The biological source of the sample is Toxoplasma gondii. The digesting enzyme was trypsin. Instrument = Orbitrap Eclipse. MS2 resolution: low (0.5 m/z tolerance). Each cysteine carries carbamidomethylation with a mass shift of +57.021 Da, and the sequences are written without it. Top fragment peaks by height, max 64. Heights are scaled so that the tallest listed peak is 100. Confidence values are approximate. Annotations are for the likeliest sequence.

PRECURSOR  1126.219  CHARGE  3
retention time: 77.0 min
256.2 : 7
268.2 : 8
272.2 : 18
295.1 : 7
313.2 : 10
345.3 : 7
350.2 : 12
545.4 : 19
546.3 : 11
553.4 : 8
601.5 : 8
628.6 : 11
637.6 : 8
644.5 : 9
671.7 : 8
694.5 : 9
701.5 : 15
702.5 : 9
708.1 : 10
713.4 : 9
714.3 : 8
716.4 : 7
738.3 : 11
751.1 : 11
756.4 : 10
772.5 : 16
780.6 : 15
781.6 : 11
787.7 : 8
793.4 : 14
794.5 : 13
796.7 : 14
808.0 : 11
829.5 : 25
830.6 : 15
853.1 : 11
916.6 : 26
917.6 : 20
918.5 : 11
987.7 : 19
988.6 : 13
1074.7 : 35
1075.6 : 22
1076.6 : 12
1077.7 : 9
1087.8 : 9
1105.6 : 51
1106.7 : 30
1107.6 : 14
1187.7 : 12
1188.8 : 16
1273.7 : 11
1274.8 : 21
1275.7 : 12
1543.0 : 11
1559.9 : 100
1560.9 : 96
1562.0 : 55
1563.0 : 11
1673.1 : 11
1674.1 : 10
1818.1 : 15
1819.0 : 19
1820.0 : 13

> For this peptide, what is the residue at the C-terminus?
Arginine (R)

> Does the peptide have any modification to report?
No, there is none to report.

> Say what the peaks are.
| m/z | ion |
|---|---|
| 1559.9 | y(16) |
| 1560.9 | y(16) M+1 |
| 1105.6 | b(10) |
| 1074.7 | y(11) |
| 1106.7 | b(10) M+1 |
| 916.6 | y(9) |
| 829.5 | y(8) |
| 1075.6 | y(11) M+1 |
| 1274.8 | y(13) |
| 917.6 | y(9) M+1 |
| 987.7 | y(10) |
| 545.4 | y(4) |
| 1819.0 | b(17) M+1 |
| 272.2 | y(2) |
| 772.5 | y(7) |
| 701.5 | y(6) |
| 830.6 | y(8) M+1 |
| 780.6 | y(16) 2+ |
| 1818.1 | b(17) |
| 793.4 | b(7) |
| 796.7 | b(15) 2+ |
| 988.6 | y(10) M+1 |
| 1275.7 | y(13) M+1 |
| 350.2 | b(3) |
| 1187.7 | y(12) |
| 1273.7 | b(12) |
| 853.1 | b(16) 2+ |
| 1673.1 | y(17) |
| 1674.1 | y(17) M+1 |
| 694.5 | a(6) |
| 644.5 | y(5) |
| 637.6 | b(12) 2+ |
| 787.7 | b(15)-H2O 2+ |
| 553.4 | b(10) 2+ |
| 716.4 | b(14) 2+ |

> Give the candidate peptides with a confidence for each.
VLHPDCAPSQPASACLLPSTSLSASGAGVCLPR
Confidence: 99%
Competing matches: -

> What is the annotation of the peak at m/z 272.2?
m/z 272.2 is y(2): the last 2 residues (PR), charge 1+.